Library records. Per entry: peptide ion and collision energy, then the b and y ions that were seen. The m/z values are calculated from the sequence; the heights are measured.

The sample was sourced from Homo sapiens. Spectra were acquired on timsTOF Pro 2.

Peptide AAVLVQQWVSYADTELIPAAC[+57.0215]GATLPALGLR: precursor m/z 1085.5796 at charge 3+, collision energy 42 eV
564.813 162 y11++
582.361 310 b6+
626.398 297 y6+
684.377 999 y14++
739.482 310 y7+
840.530 391 y8+
896.499 823 b8+
995.567 283 b9+
1087.070 446 y21++
1199.656 810 y12+
1316.700 149 b12+
1367.746 675 y14+
1431.727 540 b13+

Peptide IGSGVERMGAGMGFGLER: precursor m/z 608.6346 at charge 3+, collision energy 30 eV
417.246 40 y3+
474.267 234 y4+
497.742 194 y10++
508.253 121 b11++
621.336 88 y5+
641.313 168 y12++
678.357 340 y6+
705.834 165 y13++
755.369 172 y14++
783.879 187 y15++
809.397 80 y7+
827.395 300 y16++
855.906 999 y17++
866.419 77 y8+
958.477 44 b10+
994.477 37 y10+
1015.499 161 b11+
1125.518 84 y11+
1203.561 88 b13+
1410.662 40 y13+

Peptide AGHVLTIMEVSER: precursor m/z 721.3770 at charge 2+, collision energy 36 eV
365.193 999 b4+
619.305 207 y5+
750.345 528 y6+
1077.561 490 y9+
1176.629 189 y10+

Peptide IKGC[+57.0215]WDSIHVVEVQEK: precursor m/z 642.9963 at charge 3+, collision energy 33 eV
366.200 151 y6++
424.192 711 b7++
484.264 802 y8++
503.282 500 y4+
584.322 394 y10++
598.798 802 b10++
641.836 379 y11++
712.853 999 b12++
731.393 151 y6+
830.462 802 y7+
843.401 379 y14++
847.377 348 b7+
960.461 818 b8+
967.521 379 y8+

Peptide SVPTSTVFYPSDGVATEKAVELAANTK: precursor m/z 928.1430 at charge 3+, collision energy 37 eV
362.203 325 y3+
385.208 132 b4+
504.278 162 y5+
573.288 144 b6+
617.362 241 y6+
672.356 319 b7+
673.370 66 y13++
751.415 150 y15++
808.928 180 y16++
852.444 235 y17++
900.971 409 y18++
916.510 60 y9+
982.488 307 b9+
982.502 379 y19++
1044.605 313 y10+
1056.036 999 y20++
1105.571 265 y21++
1156.094 301 y22++
1173.647 313 y11+
1175.594 343 b23++
1199.610 247 y23++
1250.134 132 y24++
1274.695 313 y12+
1298.661 259 y25++
1345.732 253 y13+
1437.690 84 b14+